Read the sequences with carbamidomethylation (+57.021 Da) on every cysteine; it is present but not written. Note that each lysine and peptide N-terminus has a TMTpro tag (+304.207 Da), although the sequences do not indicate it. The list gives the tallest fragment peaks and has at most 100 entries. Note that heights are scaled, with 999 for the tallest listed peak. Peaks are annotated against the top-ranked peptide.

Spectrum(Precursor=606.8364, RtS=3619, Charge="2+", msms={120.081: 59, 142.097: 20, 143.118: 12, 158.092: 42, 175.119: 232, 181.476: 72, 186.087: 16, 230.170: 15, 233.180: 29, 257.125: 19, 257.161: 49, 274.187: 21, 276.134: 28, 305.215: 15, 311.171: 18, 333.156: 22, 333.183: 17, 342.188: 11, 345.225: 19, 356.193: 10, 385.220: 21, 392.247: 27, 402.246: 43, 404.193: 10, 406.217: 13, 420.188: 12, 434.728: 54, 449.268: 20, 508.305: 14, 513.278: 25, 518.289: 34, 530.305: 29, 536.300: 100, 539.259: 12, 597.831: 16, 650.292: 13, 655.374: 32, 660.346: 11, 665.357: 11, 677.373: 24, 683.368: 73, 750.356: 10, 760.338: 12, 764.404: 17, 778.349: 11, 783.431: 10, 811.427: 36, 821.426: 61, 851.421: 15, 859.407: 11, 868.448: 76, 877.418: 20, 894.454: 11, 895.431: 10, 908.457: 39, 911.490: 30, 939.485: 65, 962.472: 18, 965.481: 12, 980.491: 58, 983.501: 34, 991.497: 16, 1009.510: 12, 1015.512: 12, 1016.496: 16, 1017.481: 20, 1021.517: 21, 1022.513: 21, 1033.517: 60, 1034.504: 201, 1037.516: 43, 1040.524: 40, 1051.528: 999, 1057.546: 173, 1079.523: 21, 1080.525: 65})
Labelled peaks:
175.119	y1
274.187	y2
345.225	y3
402.246	y4
530.305	y5
677.373	y6
764.404	y7
821.426	y8
392.247	b1
449.268	b2
536.300	b3
683.368	b4
811.427	b5
868.448	b6
939.485	b7
158.092	y1-17
257.161	y2-17
385.220	y4-17
513.278	y5-17
660.346	y6-17
518.289	b3-18
665.357	b4-18
851.421	b6-17
508.305	a3
655.374	a4
783.431	a5
911.490	a7
597.831	precursor-18^2
257.125	int QGA
333.156	int FQG
356.193	int QGAV
404.193	int FQGA
420.188	int GSFQ
120.081	imm(F)
305.215	whole tag
Assignment: SGSFQGAVR (confidence 99%)
Molecular formula: C46[13C]7H86N14[15N]2O16 | Theoretical neutral mass: 1211.6583 Da | Matched intensity: 36% | Backbone bonds with an ion: 8 of 8 | From protein: Calcium-transporting ATPase (Atp2b3, A2ALL9) | Precursor neutral mass: 1211.658 Da | Order not fixed by the main ion series: none

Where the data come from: The study's record names Homo sapiens and Mus musculus. Proteolytic enzyme: trypsin. Instrument = Orbitrap Eclipse; fragmentation = HCD.